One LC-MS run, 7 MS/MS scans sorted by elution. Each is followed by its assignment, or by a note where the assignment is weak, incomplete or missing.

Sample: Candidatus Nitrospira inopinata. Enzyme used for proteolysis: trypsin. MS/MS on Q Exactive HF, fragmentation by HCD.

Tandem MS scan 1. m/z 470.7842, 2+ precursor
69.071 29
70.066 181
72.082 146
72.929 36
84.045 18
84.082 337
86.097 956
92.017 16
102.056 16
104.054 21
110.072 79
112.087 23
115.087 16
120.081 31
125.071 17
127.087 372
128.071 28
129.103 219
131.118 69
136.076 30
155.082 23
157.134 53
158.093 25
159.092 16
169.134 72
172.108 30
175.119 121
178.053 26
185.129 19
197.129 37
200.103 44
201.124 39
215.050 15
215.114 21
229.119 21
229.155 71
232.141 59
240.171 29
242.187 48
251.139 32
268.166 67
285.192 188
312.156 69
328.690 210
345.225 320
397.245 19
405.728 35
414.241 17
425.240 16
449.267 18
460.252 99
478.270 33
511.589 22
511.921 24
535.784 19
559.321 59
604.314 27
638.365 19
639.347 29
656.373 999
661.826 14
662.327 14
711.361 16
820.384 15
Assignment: IK[Carbamyl]PVDIGR
Certainty: 90%
Peaks accounted for: 656.37 y6, 86.10 immonium L/I, 345.23 y3, 328.69 y6++, 285.19 b2, 70.07 immonium P, 72.08 immonium V, 175.12 y1, 460.25 y4, 169.13 internal PV-CO, 312.16 internal PVD, 268.17 b2-NH3, 232.14 y2, 559.32 y5, 201.12 internal DI-CO, 197.13 internal PV, 405.73 y7-NH3++, 639.35 y6-NH3, 158.09 y1-NH3, 112.09 immonium R-NH3, 215.11 y2-NH3, 229.12 internal DI, 638.37 y6-H2O, 414.24 y7++, 425.24 internal PVDI

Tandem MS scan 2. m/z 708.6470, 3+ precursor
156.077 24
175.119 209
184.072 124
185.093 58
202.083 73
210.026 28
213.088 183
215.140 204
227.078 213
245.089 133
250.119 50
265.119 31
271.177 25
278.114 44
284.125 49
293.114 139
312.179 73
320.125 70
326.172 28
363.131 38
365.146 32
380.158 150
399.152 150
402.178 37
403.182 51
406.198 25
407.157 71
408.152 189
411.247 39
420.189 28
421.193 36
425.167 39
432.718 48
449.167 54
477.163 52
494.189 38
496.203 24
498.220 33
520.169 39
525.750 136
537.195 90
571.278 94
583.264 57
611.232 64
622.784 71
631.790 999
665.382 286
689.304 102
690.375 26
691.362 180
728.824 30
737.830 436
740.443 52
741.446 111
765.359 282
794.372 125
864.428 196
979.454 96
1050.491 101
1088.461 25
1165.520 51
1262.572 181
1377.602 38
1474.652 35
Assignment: [Carbamyl]-SNYELPDPDADVGHC[Carbamidomethyl]VHR
Certainty: 90%
Peaks accounted for: 631.79 y11++, 737.83 y13++, 765.36 y6, 227.08 b2-H2O, 175.12 y1, 864.43 y7, 408.15 b3, 213.09 internal PD, 1262.57 y11, 399.15 internal DPDA, 380.16 a3, 293.11 internal YE, 525.75 y9++, 245.09 b2, 794.37 y14++, 689.30 y12++, 1050.49 y9, 979.45 y8, 571.28 y4, 537.20 b4, 312.18 y2, 407.16 internal NYE, 622.78 y11-H2O++, 611.23 internal PDPDAD, 185.09 internal PD-CO, 583.26 y10++, 1165.52 y10, 250.12 internal NY-CO, 284.13 internal PDA, 432.72 y7++, 278.11 internal NY, 520.17 b4-NH3, 411.25 y3, 425.17 internal PDPD, 1377.60 y12, 1474.65 y13, 498.22 internal PDADV, 265.12 internal YE-CO, 728.82 y13-H2O++, 326.17 internal LPD, 406.20 internal YEL, 496.20 internal PDPDA

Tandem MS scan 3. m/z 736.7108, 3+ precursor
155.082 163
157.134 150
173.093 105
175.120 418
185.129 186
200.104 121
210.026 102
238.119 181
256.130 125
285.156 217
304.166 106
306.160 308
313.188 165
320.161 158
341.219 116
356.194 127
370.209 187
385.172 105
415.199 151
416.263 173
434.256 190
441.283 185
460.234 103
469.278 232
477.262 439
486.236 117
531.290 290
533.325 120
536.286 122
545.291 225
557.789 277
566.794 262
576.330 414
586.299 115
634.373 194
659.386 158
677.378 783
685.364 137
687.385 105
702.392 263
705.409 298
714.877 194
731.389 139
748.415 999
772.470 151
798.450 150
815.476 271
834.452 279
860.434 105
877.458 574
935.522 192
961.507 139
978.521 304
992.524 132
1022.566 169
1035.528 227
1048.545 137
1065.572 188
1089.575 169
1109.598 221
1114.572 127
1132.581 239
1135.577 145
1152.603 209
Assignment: LAQGVFATSSGGPGTEATVK[Carbamyl]MR
Certainty: 90%
Peaks accounted for: 748.42 y6, 677.38 y5, 877.46 y7, 477.26 y3, 175.12 y1, 576.33 y4, 306.16 y2, 557.79 y10-H2O++, 566.79 y10++, 1132.58 y10, 469.28 b5, 1035.53 y9, 285.16 internal QGV, 370.21 b4, 185.13 b2, 441.28 a5, 238.12 internal PGT-H2O, 313.19 b3, 155.08 internal GP, 320.16 internal FAT, 659.39 a7, 157.13 a2, 731.39 y6-NH3, 1114.57 y10-H2O, 356.19 internal AQGV, 256.13 internal PGT, 200.10 internal AQ, 586.30 y11-H2O++, 304.17 internal GVF, 173.09 internal AT, 385.17 internal PGTE, 860.43 y7-NH3, 687.39 b7, 460.23 y3-NH3

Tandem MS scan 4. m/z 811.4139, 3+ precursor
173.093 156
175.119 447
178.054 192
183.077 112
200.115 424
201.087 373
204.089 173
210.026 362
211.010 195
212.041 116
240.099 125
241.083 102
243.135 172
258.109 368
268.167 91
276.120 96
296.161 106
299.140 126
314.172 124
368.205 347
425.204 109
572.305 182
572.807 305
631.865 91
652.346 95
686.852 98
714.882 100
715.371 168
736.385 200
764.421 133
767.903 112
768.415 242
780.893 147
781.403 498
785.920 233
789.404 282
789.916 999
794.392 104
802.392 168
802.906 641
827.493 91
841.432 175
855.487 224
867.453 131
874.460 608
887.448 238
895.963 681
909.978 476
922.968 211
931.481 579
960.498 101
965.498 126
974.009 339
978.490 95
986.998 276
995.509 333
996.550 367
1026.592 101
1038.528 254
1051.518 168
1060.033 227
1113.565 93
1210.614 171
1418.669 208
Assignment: no peptide assigned

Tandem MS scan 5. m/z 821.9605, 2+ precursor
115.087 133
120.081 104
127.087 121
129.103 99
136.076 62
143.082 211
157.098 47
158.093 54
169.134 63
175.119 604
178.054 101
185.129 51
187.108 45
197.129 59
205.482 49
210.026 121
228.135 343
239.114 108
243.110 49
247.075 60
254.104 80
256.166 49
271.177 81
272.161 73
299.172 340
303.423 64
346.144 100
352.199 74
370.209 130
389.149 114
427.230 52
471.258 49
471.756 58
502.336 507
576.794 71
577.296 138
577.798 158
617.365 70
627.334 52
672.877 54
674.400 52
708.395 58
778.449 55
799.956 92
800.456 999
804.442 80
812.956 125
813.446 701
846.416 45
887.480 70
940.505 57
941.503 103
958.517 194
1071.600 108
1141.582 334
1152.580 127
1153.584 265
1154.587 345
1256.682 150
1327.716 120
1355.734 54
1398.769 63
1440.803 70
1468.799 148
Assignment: [Carbamyl]-ALAAGQIAMRDTLLR
Certainty: 85%
Peaks accounted for: 813.45 p-NH3++, 175.12 y1, 502.34 y4, 228.14 b2, 299.17 b3, 1141.58 b11, 143.08 internal AA, 958.52 y8-NH3, 1256.68 y11-NH3, 1468.80 b14, 115.09 internal AA-CO, 370.21 b4, 812.96 p-H2O++, 1327.72 y12-NH3, 1071.60 y9-NH3, 271.18 a3, 352.20 b4-H2O, 1440.80 a14, 887.48 y7-NH3, 617.37 y5, 708.40 y13++, 158.09 y1-NH3, 672.88 y12++, 427.23 b5, 185.13 internal LA, 256.17 internal LAA

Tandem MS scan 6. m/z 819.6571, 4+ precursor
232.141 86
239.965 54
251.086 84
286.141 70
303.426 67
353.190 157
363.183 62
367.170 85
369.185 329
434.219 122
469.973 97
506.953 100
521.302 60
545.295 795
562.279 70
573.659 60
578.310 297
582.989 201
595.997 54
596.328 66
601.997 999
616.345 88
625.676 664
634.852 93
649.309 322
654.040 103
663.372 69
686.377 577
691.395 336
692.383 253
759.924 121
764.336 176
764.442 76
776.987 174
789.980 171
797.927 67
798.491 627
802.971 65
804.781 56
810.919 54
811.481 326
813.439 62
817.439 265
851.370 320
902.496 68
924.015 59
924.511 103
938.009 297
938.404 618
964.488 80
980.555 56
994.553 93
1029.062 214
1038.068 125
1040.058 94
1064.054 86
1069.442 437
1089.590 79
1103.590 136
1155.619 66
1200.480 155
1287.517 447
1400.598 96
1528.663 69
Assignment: IRRETIAAEDILHDLGAISMMSSDSQAMGR isolated at M+1
Certainty: 99%
Peaks accounted for: 602.00 b16+++, 545.30 b14+++, 625.68 b17+++, 938.40 y9, 1287.52 y12, 1069.44 y10, 691.40 b12++, 649.31 y6, 851.37 y8, 938.01 b17++, 578.31 b10++, 817.44 b14++, 692.38 b19+++, 1029.06 b19-H2O++, 582.99 b15+++, 764.34 y7, 1200.48 y11, 1103.59 b20++, 1038.07 b19++, 434.22 y4, 759.92 b13++, 506.95 b13+++, 1400.60 y13, 634.85 b11++, 994.55 b18++, 232.14 y2, 286.14 internal DLG, 562.28 y5, 663.37 b18+++, 1528.66 y15, 902.50 b16++, 1155.62 b10, 363.18 y3

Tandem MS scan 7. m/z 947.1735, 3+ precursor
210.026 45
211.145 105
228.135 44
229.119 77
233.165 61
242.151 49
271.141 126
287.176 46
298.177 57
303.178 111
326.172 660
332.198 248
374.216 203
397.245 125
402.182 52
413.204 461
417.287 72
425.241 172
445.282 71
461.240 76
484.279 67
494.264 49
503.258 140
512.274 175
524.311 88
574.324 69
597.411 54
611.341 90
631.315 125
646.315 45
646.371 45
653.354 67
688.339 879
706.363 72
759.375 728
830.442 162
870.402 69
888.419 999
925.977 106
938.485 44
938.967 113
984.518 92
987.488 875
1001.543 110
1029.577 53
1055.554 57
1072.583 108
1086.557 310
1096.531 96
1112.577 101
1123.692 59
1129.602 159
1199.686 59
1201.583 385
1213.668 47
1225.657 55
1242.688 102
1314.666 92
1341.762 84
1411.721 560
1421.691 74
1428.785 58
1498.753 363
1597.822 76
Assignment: LAFIEGQAK[Carbamyl]AGLVSPLDVVEAGQEAQR
Certainty: 90%
Peaks accounted for: 888.42 y8, 688.34 y6, 987.49 y9, 759.38 y7, 326.17 internal PLD, 1411.72 y13, 413.20 internal SPLD, 1201.58 y11, 1498.75 y14, 1086.56 y10, 332.20 b3, 374.22 y3, 425.24 internal PLDV, 830.44 b8, 1129.60 b11, 503.26 y4, 631.32 y5, 397.25 internal LVSP, 303.18 y2, 1001.54 b9, 1072.58 b10, 211.15 internal PL, 1242.69 b12, 1112.58 b11-NH3, 1314.67 y12, 984.52 b9-NH3, 524.31 internal PLDVV, 1341.76 b13, 229.12 internal LD, 1597.82 y15, 461.24 internal AFIE, 706.36 y13++, 417.29 a4, 445.28 b4, 574.32 b5, 870.40 y8-H2O, 653.35 internal PLDVVE, 1428.79 b14, 298.18 internal SPL, 1055.55 b10-NH3, 1225.66 b12-NH3, 242.15 internal AGL